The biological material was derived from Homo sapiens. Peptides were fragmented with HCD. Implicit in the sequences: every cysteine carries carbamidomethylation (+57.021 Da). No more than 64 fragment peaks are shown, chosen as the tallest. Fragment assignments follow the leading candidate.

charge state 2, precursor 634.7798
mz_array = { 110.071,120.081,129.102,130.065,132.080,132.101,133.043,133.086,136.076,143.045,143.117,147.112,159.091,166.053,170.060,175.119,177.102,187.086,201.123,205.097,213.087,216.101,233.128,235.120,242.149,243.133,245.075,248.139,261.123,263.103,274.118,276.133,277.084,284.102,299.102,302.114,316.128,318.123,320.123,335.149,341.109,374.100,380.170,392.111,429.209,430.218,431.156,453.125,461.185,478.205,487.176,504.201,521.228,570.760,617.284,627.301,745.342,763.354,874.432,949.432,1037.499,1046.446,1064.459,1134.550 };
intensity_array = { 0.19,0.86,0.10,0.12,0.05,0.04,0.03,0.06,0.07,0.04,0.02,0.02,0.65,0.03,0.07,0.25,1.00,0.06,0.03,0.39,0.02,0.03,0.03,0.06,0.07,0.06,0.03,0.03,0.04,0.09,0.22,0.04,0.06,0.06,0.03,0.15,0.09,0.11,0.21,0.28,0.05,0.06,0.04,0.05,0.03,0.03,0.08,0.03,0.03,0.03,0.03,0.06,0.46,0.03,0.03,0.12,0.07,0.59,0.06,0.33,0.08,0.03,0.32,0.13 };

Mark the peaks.
- y1, 175.119
- y2, 335.149
- y3, 521.228
- y5, 763.354
- y6, 949.432
- y7, 1064.459
- b2, 205.097
- b3, 320.123
- y2-NH3, 318.123
- y3-NH3, 504.201
- y4-NH3, 617.284
- y5-H2O, 745.342
- y7-H2O, 1046.446
- b2-H2O, 187.086
- b3-H2O, 302.114
- a2, 177.102
- internal-EL, 243.133
- internal-FN[Deamidated], 263.103
- internal-WE, 316.128
- internal-WEL, 429.209
- internal-N[Deamidated]WE, 431.156
- immonium F, 120.081
- immonium C(cam), 133.043
- immonium W, 159.091

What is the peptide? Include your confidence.
GFN[Deamidated]WELWCR [99%]

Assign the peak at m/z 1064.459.
At m/z 1064.459: y7, corresponding to the last 7 residues (NWELWCR), charge 1+.

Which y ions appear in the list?
y1, y2, y3, y5, y6 and y7.

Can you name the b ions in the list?
b2 and b3.

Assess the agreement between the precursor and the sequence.
Calculation gives m/z 634.7795, hence an error of +0.5 ppm.